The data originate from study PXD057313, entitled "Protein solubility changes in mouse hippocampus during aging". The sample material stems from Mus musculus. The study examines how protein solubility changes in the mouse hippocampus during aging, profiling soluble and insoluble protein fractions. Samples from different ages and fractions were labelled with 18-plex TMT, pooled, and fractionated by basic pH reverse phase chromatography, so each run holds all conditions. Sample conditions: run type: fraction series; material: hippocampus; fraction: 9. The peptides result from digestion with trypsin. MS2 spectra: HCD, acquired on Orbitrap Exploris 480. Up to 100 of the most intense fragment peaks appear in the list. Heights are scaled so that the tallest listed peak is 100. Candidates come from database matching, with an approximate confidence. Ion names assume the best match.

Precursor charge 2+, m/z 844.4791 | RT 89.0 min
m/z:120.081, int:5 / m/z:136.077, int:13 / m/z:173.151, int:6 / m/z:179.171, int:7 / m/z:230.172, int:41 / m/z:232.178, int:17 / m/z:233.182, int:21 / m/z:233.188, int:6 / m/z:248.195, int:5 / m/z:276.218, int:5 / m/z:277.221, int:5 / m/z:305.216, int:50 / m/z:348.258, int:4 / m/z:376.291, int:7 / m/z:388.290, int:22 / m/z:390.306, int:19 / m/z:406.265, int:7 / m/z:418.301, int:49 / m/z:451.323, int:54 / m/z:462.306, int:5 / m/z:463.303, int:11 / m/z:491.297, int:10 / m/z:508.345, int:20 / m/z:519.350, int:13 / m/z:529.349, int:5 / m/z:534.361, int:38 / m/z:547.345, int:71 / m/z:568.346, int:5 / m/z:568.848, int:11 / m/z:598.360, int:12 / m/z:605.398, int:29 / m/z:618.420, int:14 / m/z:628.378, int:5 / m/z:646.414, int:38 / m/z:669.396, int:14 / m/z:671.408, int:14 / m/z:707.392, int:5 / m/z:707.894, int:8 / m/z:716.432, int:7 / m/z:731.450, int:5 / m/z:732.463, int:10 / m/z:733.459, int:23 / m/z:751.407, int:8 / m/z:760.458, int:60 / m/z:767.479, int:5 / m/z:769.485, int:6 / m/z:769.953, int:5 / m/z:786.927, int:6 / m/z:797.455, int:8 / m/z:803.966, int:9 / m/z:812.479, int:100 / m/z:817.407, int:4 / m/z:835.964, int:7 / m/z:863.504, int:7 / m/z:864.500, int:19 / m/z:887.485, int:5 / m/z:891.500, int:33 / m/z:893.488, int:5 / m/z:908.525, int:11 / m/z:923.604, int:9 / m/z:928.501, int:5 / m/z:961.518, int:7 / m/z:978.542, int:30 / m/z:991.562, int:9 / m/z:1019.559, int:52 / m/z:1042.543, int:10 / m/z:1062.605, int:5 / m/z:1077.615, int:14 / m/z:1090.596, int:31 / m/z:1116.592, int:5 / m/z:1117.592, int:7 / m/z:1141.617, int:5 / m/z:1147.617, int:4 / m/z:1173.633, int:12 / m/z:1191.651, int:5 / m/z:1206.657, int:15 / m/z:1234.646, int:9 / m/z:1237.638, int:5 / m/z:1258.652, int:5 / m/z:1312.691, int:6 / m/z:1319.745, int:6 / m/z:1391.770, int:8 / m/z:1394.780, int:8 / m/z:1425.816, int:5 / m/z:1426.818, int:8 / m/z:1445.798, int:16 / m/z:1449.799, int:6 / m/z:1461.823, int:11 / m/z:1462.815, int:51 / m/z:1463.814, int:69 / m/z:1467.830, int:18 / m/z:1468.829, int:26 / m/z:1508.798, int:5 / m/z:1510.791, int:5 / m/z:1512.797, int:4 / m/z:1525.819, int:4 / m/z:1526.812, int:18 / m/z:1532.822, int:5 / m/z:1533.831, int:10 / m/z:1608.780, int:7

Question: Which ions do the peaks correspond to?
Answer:
305.216: whole tag
390.306: a1
418.301: b1
451.323: y1
519.350: a2
534.361: y2-CH4SO
547.345: b2
598.360: y2
605.398: y3-CH4SO
618.420: a3
646.414: b3
669.396: y3
732.463: a4
733.459: y4-CH4SO
760.458: b4
797.455: y4
812.479: precursor-CH4SO^2
835.964: precursor-NH3^2
863.504: a5
864.500: y5-CH4SO
891.500: b5
928.501: y5
978.542: y6-CH4SO
991.562: a6
1019.559: b6
1042.543: y6
1062.605: a7
1077.615: y7-CH4SO
1090.596: b7
1141.617: y7
1173.633: b8-CH4SO
1206.657: y8-CH4SO
1237.638: b8

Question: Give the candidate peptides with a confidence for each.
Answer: {"[+304.2071]-LEVNMQAM[+15.9949]K[+304.2071]": "99%"}

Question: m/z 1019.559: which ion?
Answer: m/z 1019.559 is b6: the first 6 residues (LEVNMQ), charge 1+.